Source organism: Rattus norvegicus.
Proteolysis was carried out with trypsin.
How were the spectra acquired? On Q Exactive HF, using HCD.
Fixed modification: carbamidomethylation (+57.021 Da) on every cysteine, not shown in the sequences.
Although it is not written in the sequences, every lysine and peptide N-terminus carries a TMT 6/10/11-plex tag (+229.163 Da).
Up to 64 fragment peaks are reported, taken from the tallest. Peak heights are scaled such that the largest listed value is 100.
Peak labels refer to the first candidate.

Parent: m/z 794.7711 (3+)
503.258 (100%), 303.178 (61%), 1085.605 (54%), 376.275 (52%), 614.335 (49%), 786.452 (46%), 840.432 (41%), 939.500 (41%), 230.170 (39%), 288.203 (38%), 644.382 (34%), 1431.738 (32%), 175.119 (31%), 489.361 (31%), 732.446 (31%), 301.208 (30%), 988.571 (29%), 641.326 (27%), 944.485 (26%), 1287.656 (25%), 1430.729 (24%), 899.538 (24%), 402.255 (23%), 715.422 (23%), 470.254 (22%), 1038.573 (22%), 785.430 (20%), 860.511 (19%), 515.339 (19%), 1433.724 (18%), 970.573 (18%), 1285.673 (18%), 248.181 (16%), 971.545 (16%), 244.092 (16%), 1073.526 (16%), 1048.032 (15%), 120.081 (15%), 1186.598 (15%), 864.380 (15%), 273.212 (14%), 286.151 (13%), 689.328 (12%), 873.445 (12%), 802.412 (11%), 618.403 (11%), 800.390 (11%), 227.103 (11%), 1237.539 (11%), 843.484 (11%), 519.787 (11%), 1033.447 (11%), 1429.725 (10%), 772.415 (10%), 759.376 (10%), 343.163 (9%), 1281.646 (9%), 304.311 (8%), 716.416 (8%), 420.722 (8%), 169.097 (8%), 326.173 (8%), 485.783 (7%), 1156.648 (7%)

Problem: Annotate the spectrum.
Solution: 376.28 y1+ | 489.36 y2+ | 618.40 y3+ | 732.45 y4+ | 860.51 y5+ | 988.57 y6+ | 614.34 b4+ | 840.43 b6+ | 939.50 b7+ | 1038.57 b8+ | 1281.65 b10+ | 715.42 y4-NH3+ | 843.48 y5-NH3+ | 971.55 y6-NH3+ | 485.78 y6-H2O++ | 326.17 int. PEV | 343.16 int. VNE | 230.17 tag ion

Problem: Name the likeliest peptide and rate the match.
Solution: {"SPAEPEVVNEIQQNELK": 0.99}
Likely also present: ATLEAAIADAEQR, 2+, precursor 794.43. Ions: 175.12 y1+ | 303.18 y2+ | 402.26 b2+ | 503.26 y4+ | 515.34 b3+ | 644.38 b4+ | 786.45 b6+ | 802.41 y7+ | 873.45 y8+ | 899.54 b7+ | 944.49 y9+ | 970.57 b8+ | 1073.53 y10+ | 1085.61 b9+ | 1156.65 b10+ | 1287.66 y12+